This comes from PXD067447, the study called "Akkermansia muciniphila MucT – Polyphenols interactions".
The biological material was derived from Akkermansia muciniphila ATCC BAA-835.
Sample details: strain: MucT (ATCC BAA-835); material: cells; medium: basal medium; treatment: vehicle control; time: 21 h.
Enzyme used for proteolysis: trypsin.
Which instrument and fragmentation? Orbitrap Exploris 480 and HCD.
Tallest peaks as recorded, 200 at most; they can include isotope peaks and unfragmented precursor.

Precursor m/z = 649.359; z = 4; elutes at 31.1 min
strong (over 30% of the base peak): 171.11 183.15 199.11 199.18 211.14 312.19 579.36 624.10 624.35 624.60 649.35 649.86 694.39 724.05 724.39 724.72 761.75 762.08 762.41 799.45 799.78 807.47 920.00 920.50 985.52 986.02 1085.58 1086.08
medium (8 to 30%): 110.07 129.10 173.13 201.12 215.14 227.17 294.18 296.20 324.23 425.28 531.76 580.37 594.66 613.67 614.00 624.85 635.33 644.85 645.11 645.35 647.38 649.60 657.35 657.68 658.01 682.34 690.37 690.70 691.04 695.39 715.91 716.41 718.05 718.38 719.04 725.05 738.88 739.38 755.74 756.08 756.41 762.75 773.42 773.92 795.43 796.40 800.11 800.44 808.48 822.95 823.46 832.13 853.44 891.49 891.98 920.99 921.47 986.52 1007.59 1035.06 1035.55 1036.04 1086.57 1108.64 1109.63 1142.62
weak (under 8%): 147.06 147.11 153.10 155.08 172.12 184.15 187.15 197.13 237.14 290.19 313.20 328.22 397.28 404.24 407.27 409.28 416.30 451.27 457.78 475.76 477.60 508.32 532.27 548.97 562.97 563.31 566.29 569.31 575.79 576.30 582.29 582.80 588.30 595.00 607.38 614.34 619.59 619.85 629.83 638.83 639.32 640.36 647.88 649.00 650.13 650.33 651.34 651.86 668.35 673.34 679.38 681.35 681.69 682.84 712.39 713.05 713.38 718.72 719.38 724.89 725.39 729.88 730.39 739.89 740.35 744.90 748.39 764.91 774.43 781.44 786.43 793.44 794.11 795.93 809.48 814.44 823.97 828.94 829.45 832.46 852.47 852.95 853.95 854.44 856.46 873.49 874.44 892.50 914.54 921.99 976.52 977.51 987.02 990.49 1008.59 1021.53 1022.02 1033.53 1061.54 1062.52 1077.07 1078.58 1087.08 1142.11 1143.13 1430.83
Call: TPIITVMGHVDHGKTSLLDYIRK
ID confidence: 99%
Formula: C116H192N32O33S
Theoretical neutral mass: 2593.4050 Da
Explained intensity: 72%
Bond coverage: 19 of 22
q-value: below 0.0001
From protein: Translation initiation factor IF-2 (infB, B2UQQ3)
Location: 185-207
Protein's organism: Akkermansia muciniphila
Observed mass: 2593.407 Da
Order not fixed by the main ion series: G13-K14, S16-L17, I21-R22
Peak identities: y1 147.11, y3 416.30, y4 579.36, y4^2+ 290.19, y5 694.39, y6 807.47, y6^2+ 404.24, y8 1007.59, y9 1108.64, y11^2+ 647.38, y12^2+ 715.91, y12^3+ 477.60, y13^2+ 773.42, y14^2+ 822.95, y14^3+ 548.97, y15^2+ 891.49, y15^3+ 594.66, y16^2+ 920.00, y16^3+ 613.67, y17^2+ 985.52, y17^3+ 657.35, y18^2+ 1035.06, y18^3+ 690.37, y19^2+ 1085.58, y19^3+ 724.05, y20^2+ 1142.11, y20^3+ 761.75, y21^3+ 799.45, y22^4+ 624.10, b2 199.11, b3 312.19, b4 425.28, b9^2+ 475.76, b12^2+ 651.34, y1-H2O 129.10, y13-NH3^2+ 764.91, y14-NH3^2+ 814.44, y17-H2O^2+ 976.52, y19-NH3^2+ 1077.07, b3-H2O 294.18, b4-H2O 407.27, b5-H2O 508.32, b6-H2O 607.38, a2 171.11, a4 397.28, precursor-H2O^4+ 644.85, precursor-NH3^4+ 645.11, int. TV-CO 173.13, int. PI-CO 183.15, int. IT-CO 187.15, int. IT-H2O 197.13, int. II-CO 199.18, int. TV 201.12, int. PI 211.14, int. IT 215.14, int. II 227.17, int. HV 237.14, int. PII 324.23, int. IIT 328.22, immonium H 110.07, a2 13C 172.12, int. PI-CO 13C 184.15, b3 13C 313.20, y4 13C 580.37, y15^3+ 13C 595.00, y16^3+ 13C 614.00, y16^3+ 13C2 614.34, y22^4+ 13C 624.35, y22^4+ 13C2 624.60, y22^4+ 13C3 624.85, y11^2+ 13C 647.88, y17^3+ 13C 657.68, y17^3+ 13C2 658.01, y18^3+ 13C 690.70, y18^3+ 13C2 691.04, y5 13C 695.39, y12^2+ 13C 716.41, y19^3+ 13C 724.39, y19^3+ 13C2 724.72, y20^3+ 13C 762.08, y20^3+ 13C2 762.41, y20^3+ 13C3 762.75, y13^2+ 13C 773.92, y21^3+ 13C 799.78, y21^3+ 13C2 800.11, y21^3+ 13C3 800.44, y6 13C 808.48, y6 13C2 809.48, y14^2+ 13C 823.46, y15^2+ 13C 891.98, y16^2+ 13C 920.50, y17^2+ 13C 986.02, y17^2+ 13C2 986.52, y17^2+ 13C3 987.02, y8 13C 1008.59, y18^2+ 13C 1035.55, y19^2+ 13C 1086.08, y20^2+ 13C 1142.62, y20^2+ 13C2 1143.13